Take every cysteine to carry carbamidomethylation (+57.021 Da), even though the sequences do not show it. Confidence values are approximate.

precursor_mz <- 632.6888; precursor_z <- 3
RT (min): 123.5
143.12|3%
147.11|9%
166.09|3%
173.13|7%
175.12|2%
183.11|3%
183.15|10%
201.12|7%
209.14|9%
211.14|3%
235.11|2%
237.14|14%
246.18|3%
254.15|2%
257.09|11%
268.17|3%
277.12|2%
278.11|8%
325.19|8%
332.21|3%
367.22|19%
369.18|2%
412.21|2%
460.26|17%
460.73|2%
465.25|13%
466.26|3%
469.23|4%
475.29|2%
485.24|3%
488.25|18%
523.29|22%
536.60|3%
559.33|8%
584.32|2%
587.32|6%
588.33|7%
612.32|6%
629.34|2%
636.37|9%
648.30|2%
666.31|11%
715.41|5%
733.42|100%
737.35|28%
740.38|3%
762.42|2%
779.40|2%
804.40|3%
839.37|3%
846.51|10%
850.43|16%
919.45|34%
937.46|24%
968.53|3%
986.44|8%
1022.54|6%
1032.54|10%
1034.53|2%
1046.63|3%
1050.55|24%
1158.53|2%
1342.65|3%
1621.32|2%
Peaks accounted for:
mz,ion
147.11,y1+
246.18,y2+
466.26,y4+
523.29,y5+
636.37,y6+
733.42,y7+
367.22,y7++
846.51,y8+
1046.63,y10+
666.31,b6+
737.35,b7+
369.18,b7++
850.43,b8+
937.46,b9+
469.23,b9++
1050.55,b10+
485.24,b5-H2O+
648.30,b6-H2O+
919.45,b9-H2O+
1032.54,b10-H2O+
173.13,int(LS-CO)
183.11,int(LS-H2O)
183.15,int(IP-CO)
201.12,int(LS)
211.14,int(IP)
235.11,int(YA)
268.17,int(PLG)
278.11,int(GGY)
325.19,int(PLGG)
488.25,int(PLGGY)
587.32,int(PLGGYV)
Candidate peptides:
  KGDTTYALSLIPLGGYVK	99%
Calculated monoisotopic mass: 1895.0404 Da | Precursor error: +2.2 ppm | Backbone bonds with an ion: 11 of 17 | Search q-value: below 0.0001 | Measured neutral mass: 1895.045 Da | Residues the ladder does not order: K1-Y6, G15-Y16

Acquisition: Conditions of this sample: organism: Bdellovibrio bacteriovorus; material: cells; extract: whole cell extract; method: Q Exactive, HCD, 120 min gradient. enzyme=trypsin. Ions fragmented via HCD.